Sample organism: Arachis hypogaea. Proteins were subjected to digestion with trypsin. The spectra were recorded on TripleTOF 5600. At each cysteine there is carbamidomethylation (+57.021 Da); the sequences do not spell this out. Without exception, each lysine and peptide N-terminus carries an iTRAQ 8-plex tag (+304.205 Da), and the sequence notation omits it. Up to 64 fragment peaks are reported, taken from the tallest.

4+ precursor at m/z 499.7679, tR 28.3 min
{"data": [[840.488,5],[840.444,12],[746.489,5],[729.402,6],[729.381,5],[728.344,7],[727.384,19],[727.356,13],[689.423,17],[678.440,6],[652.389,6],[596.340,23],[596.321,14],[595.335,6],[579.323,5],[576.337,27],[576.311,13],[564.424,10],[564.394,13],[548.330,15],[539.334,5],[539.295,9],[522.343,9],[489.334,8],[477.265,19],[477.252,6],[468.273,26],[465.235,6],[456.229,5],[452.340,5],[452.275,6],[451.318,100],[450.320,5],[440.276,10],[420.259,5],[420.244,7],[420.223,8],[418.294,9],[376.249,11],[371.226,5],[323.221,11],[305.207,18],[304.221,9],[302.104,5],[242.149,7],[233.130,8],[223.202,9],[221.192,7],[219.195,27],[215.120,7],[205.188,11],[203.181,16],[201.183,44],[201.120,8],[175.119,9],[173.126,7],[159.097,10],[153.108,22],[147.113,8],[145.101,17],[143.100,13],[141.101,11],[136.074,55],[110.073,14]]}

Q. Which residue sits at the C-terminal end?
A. Lysine, K.

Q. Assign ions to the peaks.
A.
* 451.32 = y1+
* 564.39 = y2+
* 729.38 = y10++
* 468.27 = b1+
* 596.34 = b3+
* 727.38 = b4+
* 840.44 = b5+
* 440.28 = a1+
* 136.07 = Y immonium

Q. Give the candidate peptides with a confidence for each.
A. {"YAGMLQYDGELK": 0.99}

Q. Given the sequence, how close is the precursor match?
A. The calculated value is m/z 499.7722, and the resulting error is -8.6 ppm.